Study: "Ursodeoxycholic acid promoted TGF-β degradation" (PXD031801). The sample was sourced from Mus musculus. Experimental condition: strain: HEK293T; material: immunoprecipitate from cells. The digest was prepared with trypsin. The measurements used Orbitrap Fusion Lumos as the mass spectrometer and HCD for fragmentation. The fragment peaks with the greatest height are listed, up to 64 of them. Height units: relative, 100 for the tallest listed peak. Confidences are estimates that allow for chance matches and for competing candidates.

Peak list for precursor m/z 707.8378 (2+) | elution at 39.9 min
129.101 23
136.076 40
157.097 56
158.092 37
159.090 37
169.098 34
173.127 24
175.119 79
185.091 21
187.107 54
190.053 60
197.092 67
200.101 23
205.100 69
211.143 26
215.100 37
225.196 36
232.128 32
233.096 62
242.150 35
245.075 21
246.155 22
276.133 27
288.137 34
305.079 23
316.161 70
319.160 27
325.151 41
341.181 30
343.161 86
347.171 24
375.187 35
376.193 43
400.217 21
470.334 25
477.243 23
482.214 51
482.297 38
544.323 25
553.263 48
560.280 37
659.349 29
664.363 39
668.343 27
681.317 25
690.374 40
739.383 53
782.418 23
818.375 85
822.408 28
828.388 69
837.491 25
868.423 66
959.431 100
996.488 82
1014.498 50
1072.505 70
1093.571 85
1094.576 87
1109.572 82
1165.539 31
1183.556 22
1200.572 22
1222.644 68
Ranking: {"(+42.01)-TAQIMFQAYGDK": 0.70}
Marked peaks: {"y8": 959.43, "b3": 343.16, "y9": 1072.51, "y7": 828.39, "b2-H2O": 197.09, "a2": 187.11, "y5": 553.26, "b3-H2O": 325.15, "Y immonium": 136.08, "b2": 215.10, "y3": 319.16, "y6": 681.32, "int(FQA)": 347.17, "y1-H2O": 129.10, "y10": 1200.57, "y10-NH3": 1183.56}